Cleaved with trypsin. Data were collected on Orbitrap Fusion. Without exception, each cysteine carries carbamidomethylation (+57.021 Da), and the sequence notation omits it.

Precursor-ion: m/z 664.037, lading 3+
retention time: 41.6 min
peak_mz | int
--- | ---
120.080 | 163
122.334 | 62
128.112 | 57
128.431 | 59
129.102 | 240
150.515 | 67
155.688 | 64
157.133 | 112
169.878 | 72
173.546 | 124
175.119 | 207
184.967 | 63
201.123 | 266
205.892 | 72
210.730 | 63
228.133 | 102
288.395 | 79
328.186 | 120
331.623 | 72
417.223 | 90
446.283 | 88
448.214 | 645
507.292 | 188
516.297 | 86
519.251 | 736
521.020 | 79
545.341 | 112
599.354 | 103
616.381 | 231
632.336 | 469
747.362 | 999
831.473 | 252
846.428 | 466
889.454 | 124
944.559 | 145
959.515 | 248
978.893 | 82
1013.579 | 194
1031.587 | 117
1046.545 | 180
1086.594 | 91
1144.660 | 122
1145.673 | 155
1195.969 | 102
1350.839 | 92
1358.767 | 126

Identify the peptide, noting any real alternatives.
KFLNISQLSLVDLAGSER
Estimated probability: 0.99

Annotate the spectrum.
| m/z | ion |
|---|---|
| 120.080 | imm(F) |
| 175.119 | y1 |
| 201.123 | internal IS |
| 228.133 | internal LN |
| 328.186 | internal LVD |
| 448.214 | y4 |
| 507.292 | b9-18(2+) |
| 516.297 | b9(2+) |
| 519.251 | y5 |
| 599.354 | b5-17 |
| 616.381 | b5 |
| 632.336 | y6 |
| 747.362 | y7 |
| 831.473 | b7 |
| 846.428 | y8 |
| 944.559 | b8 |
| 959.515 | y9 |
| 1013.579 | b9-18 |
| 1031.587 | b9 |
| 1046.545 | y10 |
| 1144.660 | b10 |
| 1145.673 | b10 iso1 |
| 1358.767 | b12 |

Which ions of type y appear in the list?
y1, y4, y5, y6, y7, y8, y9 and y10.

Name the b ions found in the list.
b5, b7, b8, b9, b10 and b12.

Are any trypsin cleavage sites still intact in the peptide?
Yes, 1; the enzyme did not cut after K1.